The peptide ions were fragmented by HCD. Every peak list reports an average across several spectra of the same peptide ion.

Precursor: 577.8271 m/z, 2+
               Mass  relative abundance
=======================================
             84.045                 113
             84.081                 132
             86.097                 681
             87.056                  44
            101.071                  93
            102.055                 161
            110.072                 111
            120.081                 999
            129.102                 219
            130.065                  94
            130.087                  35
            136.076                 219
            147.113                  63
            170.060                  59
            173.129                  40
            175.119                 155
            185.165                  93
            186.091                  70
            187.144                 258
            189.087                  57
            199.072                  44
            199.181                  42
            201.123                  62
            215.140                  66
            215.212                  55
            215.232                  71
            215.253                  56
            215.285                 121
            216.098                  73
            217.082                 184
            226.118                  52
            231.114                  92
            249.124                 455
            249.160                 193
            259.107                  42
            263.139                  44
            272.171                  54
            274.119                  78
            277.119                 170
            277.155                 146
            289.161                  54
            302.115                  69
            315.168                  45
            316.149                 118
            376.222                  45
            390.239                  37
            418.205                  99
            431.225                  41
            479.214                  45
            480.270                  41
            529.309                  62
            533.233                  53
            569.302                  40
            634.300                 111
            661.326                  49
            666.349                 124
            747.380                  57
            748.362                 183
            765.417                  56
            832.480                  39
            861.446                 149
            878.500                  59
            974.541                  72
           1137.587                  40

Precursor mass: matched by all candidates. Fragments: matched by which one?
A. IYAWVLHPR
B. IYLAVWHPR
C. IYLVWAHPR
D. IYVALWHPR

(C)

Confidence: 0.99
Ions assigned:
* 86.097 = Imm-L/I
* 110.072 = Imm-H
* 136.076 = Imm-Y
* 175.119 = y1
* 249.160 = a2
* 272.171 = y2
* 277.155 = b2
* 376.222 = int YLV
* 390.239 = b3
* 480.270 = y4
* 666.349 = y5
* 765.417 = y6
* 878.500 = y7